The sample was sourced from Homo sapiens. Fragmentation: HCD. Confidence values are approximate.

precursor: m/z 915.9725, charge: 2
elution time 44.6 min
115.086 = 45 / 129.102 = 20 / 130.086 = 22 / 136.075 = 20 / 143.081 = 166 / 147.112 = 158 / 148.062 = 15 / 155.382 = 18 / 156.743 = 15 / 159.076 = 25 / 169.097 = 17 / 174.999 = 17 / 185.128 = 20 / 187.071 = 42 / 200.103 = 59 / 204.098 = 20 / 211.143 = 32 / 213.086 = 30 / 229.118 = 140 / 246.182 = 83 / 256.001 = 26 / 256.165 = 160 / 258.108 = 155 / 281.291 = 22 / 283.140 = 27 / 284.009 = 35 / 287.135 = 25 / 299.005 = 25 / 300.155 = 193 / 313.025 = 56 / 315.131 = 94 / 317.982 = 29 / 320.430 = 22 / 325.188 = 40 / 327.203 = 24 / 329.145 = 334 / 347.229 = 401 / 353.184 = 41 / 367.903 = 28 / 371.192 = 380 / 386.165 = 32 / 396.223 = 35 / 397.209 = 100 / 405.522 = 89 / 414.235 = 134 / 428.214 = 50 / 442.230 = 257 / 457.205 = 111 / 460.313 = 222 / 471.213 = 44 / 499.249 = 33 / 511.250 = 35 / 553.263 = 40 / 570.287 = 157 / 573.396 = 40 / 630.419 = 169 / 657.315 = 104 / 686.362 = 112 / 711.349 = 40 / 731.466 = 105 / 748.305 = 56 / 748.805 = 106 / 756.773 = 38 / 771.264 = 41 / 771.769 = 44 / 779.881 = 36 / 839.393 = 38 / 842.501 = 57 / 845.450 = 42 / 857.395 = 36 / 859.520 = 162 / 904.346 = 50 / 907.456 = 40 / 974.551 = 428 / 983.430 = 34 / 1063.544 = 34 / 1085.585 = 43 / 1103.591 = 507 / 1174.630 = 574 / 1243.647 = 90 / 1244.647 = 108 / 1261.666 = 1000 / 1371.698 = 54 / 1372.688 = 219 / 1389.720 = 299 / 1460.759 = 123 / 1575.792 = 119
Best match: AALDAQSAEDQTGLLTVK
Estimated confidence: confident, 99%
Alternative assignments: none found
Modified residues: none | Calculated mass: 1829.9371 Da | Precursor error: -3.6 ppm | Matched intensity: 79% | Bonds covered: 16 of 17 | Protein match: Zinc finger protein with KRAB and SCAN domains 4 (ZKSCAN4, Q969J2) | Species: Homo sapiens | Observed mass: 1829.930 Da
Peaks accounted for: 1261.666 y12+, 1174.630 y11+, 1103.591 y10+, 974.551 y9+, 347.229 y3+, 371.192 b4+, 1389.720 y13+, 442.230 b5+, 460.313 y4+, 1372.688 y13-NH3+, 300.155 internal ALD, 630.419 y6+, 143.081 b2+, 859.520 y8+, 256.165 b3+, 147.112 y1+, 570.287 b6+, 229.118 internal LD, 414.235 a5+, 1460.759 y14+, 1575.792 y15+, 686.362 y13-H2O++, 1244.647 y12-H2O+ M+1, 731.466 y7+, 657.315 b7+, 315.131 internal DAQ, 1243.647 y12-H2O+, 246.182 y2+, 200.103 internal AQ, 842.501 y8-NH3+, 1371.698 y13-H2O+, 428.214 internal LDAQ, 115.086 a2+, 1085.585 y10-H2O+, 187.071 internal DA, 353.184 b4-H2O+, 553.263 b6-NH3+, 573.396 y5+, 907.456 prec-NH3++, 839.393 b9-H2O+, 779.881 y15-NH3++, 857.395 b9+, 159.076 internal SA, 287.135 internal AQS, 130.086 y1-NH3+, 129.102 y1-H2O+, 185.128 internal AL